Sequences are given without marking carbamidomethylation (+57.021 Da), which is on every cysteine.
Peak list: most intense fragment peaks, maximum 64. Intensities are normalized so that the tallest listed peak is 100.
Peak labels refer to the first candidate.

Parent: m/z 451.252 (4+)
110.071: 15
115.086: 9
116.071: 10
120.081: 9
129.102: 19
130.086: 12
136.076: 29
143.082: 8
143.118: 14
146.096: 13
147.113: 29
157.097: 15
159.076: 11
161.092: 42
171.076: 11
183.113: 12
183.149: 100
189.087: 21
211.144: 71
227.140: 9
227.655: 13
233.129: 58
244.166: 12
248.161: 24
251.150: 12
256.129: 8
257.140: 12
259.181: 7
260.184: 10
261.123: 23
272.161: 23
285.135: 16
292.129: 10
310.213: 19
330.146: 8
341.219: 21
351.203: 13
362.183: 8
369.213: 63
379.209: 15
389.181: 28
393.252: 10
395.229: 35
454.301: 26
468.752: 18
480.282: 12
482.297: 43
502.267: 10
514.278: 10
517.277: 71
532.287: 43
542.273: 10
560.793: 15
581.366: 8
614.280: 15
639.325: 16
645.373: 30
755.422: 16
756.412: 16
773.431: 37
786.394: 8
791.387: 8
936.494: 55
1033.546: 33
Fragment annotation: H immonium 110.071; y2-17(2+) 116.071; F immonium 120.081; y1-18 129.102; y1-17 130.086; Y immonium 136.076; y1 147.113; b2 159.076; TS-28 internal 161.092; TS-18 internal 171.076; IP-28 internal 183.149; TS internal 189.087; IP internal 211.144; PY-28 internal 233.129; a3 244.166; y2 248.161; IH internal 251.150; HF-28 internal 257.140; PY internal 261.123; b3 272.161; HF internal 285.135; YQ internal 292.129; PIV internal 310.213; a4 341.219; b4-18 351.203; b4 369.213; QIH internal 379.209; PYQ internal 389.181; y3 395.229; a5 454.301; y7(2+) 468.752; b5 482.297; PYQI internal 502.267; y4-18 514.278; y8(2+) 517.277; y4 532.287; YQIH internal 542.273; y9(2+) 560.793; b6 581.366; PYQIH internal 639.325; y5 645.373; y6-18 755.422; y6 773.431; PYQIHF internal 786.394; y7 936.494; y8 1033.546
Sequence: TGIPIVTSPYQIHFTK
Conf.: almost certain
Alternatives: -
Modified residues: none
Formula: C85H132N20O23
Theoretical neutral mass: 1800.9774 Da
Matched intensity: 86%
Bond coverage: 14 of 15
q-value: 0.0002
Species: Bos taurus
Observed mass: 1800.979 Da
Residues the ladder does not order: T1-G2

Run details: Enzyme: trypsin. The experiment used Q Exactive as its mass spectrometer.